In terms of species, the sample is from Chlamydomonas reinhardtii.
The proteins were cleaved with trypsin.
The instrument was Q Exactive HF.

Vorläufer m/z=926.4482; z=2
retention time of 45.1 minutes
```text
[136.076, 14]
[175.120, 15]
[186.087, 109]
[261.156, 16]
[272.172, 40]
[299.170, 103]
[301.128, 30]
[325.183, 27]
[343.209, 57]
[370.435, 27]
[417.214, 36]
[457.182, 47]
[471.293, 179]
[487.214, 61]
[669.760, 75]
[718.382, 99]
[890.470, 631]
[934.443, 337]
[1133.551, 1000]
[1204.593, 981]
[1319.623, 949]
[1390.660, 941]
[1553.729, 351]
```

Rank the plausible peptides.
ANLYADAGADATFVEAPR
Match confidence: 0.99

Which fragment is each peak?
m/z 136.076: imm(Y)
m/z 175.120: y1
m/z 186.087: b2
m/z 272.172: y2
m/z 299.170: b3
m/z 343.209: y3
m/z 718.382: y6
m/z 890.470: y8
m/z 1133.551: y11
m/z 1204.593: y12
m/z 1319.623: y13
m/z 1390.660: y14
m/z 1553.729: y15

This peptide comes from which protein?
Uncharacterized protein (CHLRE_03g200250v5, A8IXQ5), residues 210 to 227.